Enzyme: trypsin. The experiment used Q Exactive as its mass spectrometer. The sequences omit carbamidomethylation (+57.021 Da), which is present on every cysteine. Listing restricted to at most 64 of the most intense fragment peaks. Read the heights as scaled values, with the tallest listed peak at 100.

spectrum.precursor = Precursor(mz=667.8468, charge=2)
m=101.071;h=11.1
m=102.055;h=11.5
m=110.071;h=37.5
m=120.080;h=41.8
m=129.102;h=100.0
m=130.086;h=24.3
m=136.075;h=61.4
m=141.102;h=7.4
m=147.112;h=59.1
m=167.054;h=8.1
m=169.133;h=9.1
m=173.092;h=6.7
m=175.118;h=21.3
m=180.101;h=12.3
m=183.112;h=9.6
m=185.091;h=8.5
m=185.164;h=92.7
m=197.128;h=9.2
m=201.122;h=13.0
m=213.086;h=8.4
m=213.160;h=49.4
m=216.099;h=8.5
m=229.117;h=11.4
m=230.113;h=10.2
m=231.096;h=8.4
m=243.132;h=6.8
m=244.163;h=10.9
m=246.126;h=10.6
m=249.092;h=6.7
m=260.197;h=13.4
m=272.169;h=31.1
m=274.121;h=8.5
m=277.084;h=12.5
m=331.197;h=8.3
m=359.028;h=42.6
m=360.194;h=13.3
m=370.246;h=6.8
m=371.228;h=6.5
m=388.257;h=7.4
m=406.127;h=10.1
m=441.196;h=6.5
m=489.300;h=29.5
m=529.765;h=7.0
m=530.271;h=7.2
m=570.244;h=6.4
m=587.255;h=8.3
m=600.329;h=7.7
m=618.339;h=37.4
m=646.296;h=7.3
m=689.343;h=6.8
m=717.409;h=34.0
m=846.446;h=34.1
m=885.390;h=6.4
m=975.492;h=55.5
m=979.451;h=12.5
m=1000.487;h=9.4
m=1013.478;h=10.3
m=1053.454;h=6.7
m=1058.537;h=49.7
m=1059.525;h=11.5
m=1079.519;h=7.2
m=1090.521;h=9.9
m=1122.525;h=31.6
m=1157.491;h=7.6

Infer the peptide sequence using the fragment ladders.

For precursor m/z 667.8468 and charge 2+: neutral mass 1333.679 Da.

With water plus a proton (19.018) as the starting point, the y ladder from the C-terminus reads:
y1 147.112: +128.094 = K
y2 260.197: +113.085 = L/I
y3 388.257: +128.060 = Q
y4 489.300: +101.043 = T
y5 618.339: +129.039 = E
y6 717.409: +99.070 = V
y7 846.446: +129.037 = E
y8 975.492: +129.046 = E
y9 1122.525: +147.033 = M(+15.99)
From the final y ion to the full peptide (MH+): 212.16 = a gap consistent with L/I + V

The b series goes from the N-terminus, and its starting value is a proton (1.007):
b2 213.160: +212.153 = a gap consistent with L/I + V
b3 360.194: +147.034 = M(+15.99)

Reading, N- to C-terminus: <212.153>M(+15.99)EEVETQLK (unresolved stretches are given as masses). Any L could be I.

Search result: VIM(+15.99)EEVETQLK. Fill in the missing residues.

The gap of 212.153 is VI, calculated 212.152.
Total: 1333.680 Da calculated, 1333.679 Da from the precursor.

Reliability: 0.99
Matched peaks:
| m/z | ion |
|---|---|
| 147.112 | y1 |
| 260.197 | y2 |
| 388.257 | y3 |
| 489.300 | y4 |
| 618.339 | y5 |
| 717.409 | y6 |
| 846.446 | y7 |
| 975.492 | y8 |
| 1122.525 | y9 |
| 213.160 | b2 |
| 360.194 | b3 |
| 129.102 | y1-18 |
| 130.086 | y1-17 |
| 370.246 | y3-18 |
| 371.228 | y3-17 |
| 600.329 | y5-18 |
| 1058.537 | y9-64 |
| 185.164 | a2 |
| 406.127 | M(+15.99)EE internal |
| 101.071 | immonium Q |
| 102.055 | immonium E |